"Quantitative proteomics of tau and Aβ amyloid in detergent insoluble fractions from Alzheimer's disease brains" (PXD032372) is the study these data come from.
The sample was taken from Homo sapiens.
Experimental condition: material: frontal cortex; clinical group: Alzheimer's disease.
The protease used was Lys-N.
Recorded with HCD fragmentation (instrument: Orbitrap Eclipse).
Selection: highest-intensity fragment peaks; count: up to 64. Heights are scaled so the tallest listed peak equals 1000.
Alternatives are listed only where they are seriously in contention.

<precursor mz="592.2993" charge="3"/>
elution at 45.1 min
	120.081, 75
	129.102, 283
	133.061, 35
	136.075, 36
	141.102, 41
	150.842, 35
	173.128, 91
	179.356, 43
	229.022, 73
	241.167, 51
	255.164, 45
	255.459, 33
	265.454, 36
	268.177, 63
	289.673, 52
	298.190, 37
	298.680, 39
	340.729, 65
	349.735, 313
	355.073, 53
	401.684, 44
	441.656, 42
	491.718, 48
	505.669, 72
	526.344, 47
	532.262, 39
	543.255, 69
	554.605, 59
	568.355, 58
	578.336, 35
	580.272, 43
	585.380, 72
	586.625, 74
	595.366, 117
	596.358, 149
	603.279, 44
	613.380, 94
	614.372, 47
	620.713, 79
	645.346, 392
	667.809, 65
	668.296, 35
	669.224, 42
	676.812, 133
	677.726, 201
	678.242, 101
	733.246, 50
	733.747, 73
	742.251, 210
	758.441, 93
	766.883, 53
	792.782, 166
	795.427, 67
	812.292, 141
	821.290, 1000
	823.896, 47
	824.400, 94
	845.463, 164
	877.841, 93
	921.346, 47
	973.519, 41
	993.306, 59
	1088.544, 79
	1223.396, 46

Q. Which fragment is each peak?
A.
b7 2+ 401.684
parent-NH3 3+ 586.625
y5 645.346
y13 2+ 766.883
y14 2+ 823.896
y7 845.463
y8 973.519
y9 1088.544

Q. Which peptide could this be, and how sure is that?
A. KNNSDKDQSLGNWRI 0.99

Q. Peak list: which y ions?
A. y5, y7, y8, y9, y13 and y14.